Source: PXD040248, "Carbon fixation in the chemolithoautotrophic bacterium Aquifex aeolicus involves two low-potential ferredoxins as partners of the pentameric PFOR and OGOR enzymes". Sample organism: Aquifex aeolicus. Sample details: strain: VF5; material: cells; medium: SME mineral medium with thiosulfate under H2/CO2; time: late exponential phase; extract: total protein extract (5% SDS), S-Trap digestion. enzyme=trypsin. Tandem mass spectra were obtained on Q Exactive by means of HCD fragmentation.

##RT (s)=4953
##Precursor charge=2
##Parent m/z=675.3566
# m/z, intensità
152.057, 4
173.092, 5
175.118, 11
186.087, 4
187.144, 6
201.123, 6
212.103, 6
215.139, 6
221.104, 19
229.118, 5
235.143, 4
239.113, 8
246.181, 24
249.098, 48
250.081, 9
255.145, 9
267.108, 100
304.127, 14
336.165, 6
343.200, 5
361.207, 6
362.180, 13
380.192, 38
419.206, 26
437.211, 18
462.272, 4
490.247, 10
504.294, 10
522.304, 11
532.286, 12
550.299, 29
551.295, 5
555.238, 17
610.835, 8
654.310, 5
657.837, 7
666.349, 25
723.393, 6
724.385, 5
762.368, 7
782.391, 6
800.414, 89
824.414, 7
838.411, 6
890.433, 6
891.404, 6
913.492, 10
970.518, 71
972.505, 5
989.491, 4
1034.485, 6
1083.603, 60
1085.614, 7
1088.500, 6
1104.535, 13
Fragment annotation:
mz,ion
201.123,int(VE-CO)
212.103,int(PN)
229.118,int(VE)
239.113,a(2)+
246.181,y(2)+
249.098,b(2)-H2O+
267.108,b(2)+
343.200,y(3)-H2O+
361.207,y(3)+
362.180,b(3)-H2O+
380.192,b(3)+
419.206,b(4)-H2O+
437.211,b(4)+
490.247,y(4)+
522.304,a(5)+
532.286,b(5)-H2O+
550.299,b(5)+
555.238,int(PNVED)
610.835,y(11)++
654.310,int(PNVEDV)
666.349,parent-H2O++
800.414,y(7)+
913.492,y(8)+
970.518,y(9)+
1083.603,y(10)+
1104.535,b(10)+
Suggested sequence: EHLGLPNVEDVK 99%
Chemical formula: C59H96N16O20; Calculated mass: 1348.6987 Da; Matched intensity: 77%; Bond coverage: 8 of 11; Protein: Phosphomethylpyrimidine synthase (thiC, O67259); Protein positions: 342-353; Measured neutral mass: 1348.699 Da; Residues whose order the peaks leave open: P6-V8, V11-K12